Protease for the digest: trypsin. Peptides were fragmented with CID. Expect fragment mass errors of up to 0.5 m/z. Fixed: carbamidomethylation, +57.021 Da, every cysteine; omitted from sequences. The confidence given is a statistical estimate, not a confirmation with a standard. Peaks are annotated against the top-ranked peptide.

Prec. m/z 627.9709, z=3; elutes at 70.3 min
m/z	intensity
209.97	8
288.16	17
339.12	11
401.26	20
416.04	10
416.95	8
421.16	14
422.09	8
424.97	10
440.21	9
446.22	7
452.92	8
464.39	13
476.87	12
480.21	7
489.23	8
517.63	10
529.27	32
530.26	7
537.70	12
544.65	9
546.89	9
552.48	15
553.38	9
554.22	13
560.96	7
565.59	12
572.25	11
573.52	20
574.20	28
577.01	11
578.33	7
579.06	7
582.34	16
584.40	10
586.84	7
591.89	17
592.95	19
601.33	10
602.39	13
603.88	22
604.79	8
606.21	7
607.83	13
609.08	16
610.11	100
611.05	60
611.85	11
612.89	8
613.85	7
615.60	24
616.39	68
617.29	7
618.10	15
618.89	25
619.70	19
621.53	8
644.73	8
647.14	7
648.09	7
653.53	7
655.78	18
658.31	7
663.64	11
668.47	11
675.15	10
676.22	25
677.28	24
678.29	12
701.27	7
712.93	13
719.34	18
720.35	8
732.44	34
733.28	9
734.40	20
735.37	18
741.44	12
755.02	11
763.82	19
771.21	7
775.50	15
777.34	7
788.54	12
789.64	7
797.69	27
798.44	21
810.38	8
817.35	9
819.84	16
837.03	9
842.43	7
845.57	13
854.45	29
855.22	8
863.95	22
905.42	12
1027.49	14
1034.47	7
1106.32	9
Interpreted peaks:
| m/z | ion |
|---|---|
| 288.16 | y2 |
| 339.12 | b3-H2O or y5++ |
| 401.26 | y3 |
| 424.97 | b7++ |
| 440.21 | b4-H2O |
| 480.21 | b8-H2O++ |
| 489.23 | b8++ |
| 517.63 | y8++ |
| 529.27 | y4 |
| 530.26 | y4 M+1 |
| 554.22 | b5-H2O |
| 572.25 | b5 |
| 582.34 | y9++ |
| 603.88 | b10++ |
| 655.78 | y10++ |
| 658.31 | y5-H2O |
| 676.22 | y5 |
| 701.27 | b6-H2O |
| 712.93 | y11++ |
| 719.34 | b6 |
| 720.35 | b6 M+1 |
| 732.44 | b12-H2O++ |
| 741.44 | b12++ |
| 819.84 | y13++ |
| 854.45 | b14++ |
| 905.42 | y7 |
| 1034.47 | y8 |
Plausible peptides:
#1 ENITNFEENDFQILR, probability 0.99
PTMs: none
Formula: C82H124N22O29
Calculated monoisotopic mass: 1880.8905 Da
Mass error: +0.2 ppm
Matched intensity: 27%
Bond coverage: 11 of 14
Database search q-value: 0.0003
Order not shown by the fragments: E1-N2, I3-T4, N9-D10